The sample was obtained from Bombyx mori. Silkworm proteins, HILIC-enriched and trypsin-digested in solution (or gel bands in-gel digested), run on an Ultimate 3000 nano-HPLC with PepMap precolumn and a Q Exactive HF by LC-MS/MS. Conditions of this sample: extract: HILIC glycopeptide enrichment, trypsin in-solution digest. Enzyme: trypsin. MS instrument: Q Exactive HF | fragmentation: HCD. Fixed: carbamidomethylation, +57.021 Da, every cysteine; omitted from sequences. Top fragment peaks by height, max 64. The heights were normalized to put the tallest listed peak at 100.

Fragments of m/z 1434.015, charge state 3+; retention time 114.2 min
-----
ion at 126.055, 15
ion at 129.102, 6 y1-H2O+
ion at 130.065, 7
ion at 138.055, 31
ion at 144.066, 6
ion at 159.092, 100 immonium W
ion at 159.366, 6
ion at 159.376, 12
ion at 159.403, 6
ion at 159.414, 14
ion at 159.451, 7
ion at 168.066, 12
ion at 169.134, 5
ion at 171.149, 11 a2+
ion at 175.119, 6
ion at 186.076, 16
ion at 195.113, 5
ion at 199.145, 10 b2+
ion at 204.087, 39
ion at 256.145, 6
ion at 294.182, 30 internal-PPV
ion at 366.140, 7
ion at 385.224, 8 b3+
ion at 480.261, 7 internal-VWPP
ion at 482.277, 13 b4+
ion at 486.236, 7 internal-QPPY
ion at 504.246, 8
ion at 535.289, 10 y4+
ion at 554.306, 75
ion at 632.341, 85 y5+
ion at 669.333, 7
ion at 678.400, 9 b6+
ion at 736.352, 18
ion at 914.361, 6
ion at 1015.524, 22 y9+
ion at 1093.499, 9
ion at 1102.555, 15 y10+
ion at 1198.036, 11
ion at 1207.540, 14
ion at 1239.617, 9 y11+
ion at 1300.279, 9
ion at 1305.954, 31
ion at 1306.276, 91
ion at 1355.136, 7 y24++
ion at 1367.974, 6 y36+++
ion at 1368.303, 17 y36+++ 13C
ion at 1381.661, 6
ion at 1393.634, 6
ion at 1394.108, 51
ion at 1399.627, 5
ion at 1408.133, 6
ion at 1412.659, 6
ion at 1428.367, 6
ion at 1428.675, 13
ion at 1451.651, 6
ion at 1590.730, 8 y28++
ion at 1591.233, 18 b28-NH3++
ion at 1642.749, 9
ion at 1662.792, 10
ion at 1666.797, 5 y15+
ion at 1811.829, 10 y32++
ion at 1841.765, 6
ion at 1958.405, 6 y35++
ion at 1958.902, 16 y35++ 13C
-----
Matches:
1) VVWPPVPETN[Deamidated]GYHNPQQQSPVYDNNAQHSPSAQPPYQK 55%
2) VVWPPVPETNGYHN[Deamidated]PQQQSPVYDNNAQHSPSAQPPYQK 30%
Same sequence; the site is what is uncertain.